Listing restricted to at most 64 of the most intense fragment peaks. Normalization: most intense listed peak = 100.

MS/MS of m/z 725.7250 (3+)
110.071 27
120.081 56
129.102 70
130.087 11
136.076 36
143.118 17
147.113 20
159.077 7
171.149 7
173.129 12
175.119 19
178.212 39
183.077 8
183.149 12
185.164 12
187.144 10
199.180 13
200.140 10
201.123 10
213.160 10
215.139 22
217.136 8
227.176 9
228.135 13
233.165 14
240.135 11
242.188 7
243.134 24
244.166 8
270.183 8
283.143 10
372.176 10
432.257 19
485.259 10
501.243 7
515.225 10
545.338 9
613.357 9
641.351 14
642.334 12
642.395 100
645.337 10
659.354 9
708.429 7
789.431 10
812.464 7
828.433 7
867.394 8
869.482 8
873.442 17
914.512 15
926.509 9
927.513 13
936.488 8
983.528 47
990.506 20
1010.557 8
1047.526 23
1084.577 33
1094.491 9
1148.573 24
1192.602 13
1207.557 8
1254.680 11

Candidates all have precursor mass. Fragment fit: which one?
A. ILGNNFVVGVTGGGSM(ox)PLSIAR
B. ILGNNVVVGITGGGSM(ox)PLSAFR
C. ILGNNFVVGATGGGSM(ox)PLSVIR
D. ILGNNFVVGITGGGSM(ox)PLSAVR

D. Matches among the b and y ions: 4 for A, 2 for B, 4 for C and 11 for D.

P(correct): 0.99
Ion assignments:
120.081 immonium F
175.119 y1
199.180 a2
227.176 b2
270.183 int. VGI
432.257 y4
545.338 y5
642.395 y6
659.354 b6
789.431 y7
812.464 y8-64
869.482 y9-64
914.512 b9
926.509 y10-64
983.528 y11-64
990.506 y10
1047.526 y11
1084.577 y12-64
1148.573 y12
1254.680 y14-64